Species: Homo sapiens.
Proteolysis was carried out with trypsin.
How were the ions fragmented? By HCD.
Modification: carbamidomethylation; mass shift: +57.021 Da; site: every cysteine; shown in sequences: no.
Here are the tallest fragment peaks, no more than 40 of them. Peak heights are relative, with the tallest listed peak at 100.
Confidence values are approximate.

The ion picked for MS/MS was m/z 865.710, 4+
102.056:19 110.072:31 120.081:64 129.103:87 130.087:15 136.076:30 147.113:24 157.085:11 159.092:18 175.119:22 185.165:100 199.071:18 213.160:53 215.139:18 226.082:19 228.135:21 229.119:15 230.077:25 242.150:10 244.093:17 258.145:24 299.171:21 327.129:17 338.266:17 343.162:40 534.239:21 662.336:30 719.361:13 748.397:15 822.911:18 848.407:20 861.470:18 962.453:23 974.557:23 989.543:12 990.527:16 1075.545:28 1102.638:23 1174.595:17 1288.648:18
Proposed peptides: {"VLESLGKDFLTGVLDNLVEQNVLNWKEEEK picked at isotope +1": "strong, 90%"}
Modified residues: none
Calculated monoisotopic mass: 3457.7981 Da
Share of listed intensity explained: 69%
Cleavages seen: 11 of 29
Protein's organism: Homo sapiens
Neutral mass: 3458.811 Da (M+1 peak)
Residues whose order the peaks leave open: V1-L2, E3-F9, L10-L17, V18-Q20
Matched peaks: y1 at 147.113 | y4 at 534.239 | y5 at 662.336 | y6 at 848.407 | y7 at 962.453 | y8 at 1075.545 | y9 at 1174.595 | y10 at 1288.648 | y13++ at 822.911 | b2 at 213.160 | b9 at 989.543 | y1-H2O at 129.103 | y1-NH3 at 130.087 | y2-H2O at 258.145 | a2 at 185.165 | internal LT at 215.139 | internal NL at 228.135 | internal LD at 229.119 | internal DN at 230.077 | internal LDN at 343.162 | imm(E) at 102.056 | imm(F) at 120.081 | imm(W) at 159.092